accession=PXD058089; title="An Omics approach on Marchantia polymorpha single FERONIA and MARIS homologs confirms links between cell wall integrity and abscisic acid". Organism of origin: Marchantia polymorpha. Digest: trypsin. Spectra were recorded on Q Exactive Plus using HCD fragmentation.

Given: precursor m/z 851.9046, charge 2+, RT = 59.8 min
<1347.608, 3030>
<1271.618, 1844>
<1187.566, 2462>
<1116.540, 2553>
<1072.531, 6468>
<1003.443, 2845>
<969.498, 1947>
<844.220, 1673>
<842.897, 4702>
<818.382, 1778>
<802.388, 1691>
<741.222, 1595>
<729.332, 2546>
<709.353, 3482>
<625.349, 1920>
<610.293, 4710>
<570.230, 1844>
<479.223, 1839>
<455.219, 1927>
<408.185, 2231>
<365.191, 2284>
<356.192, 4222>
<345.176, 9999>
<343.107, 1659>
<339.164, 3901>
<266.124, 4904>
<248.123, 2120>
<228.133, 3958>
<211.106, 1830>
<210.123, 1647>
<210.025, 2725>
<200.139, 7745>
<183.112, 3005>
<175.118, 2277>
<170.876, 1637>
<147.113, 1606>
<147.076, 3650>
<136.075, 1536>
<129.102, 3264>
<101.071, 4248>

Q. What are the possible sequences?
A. QVQC(cam)AM(ox)FIVHQPTQ
Reliability: 99%

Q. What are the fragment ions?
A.
147.076	y1
248.123	y2
345.176	y3
610.293	y5
709.353	y6
1116.540	y9
1347.608	y11
228.133	b2
356.192	b3
455.219	y4-18
729.332	y12-18^2+
210.123	b2-18
211.106	b2-17
339.164	b3-17
570.230	b5-17
101.071	a1
200.139	a2
842.897	p-18^2+
266.124	internal HQ
365.191	internal VHQ

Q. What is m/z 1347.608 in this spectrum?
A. The peak at m/z 1347.608 comes from y11, that is, the last 11 residues (CAMFIVHQPTQ), charge 1+.

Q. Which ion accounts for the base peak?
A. m/z 345.176 represents y3, namely the last 3 residues (PTQ), charge 1+.

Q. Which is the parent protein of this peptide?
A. Ribulose bisphosphate carboxylase small subunit, chloroplastic (MpRBCS, A0A0H5BHG6), residues 168 to 181.

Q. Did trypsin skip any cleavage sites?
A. Missed sites: 0.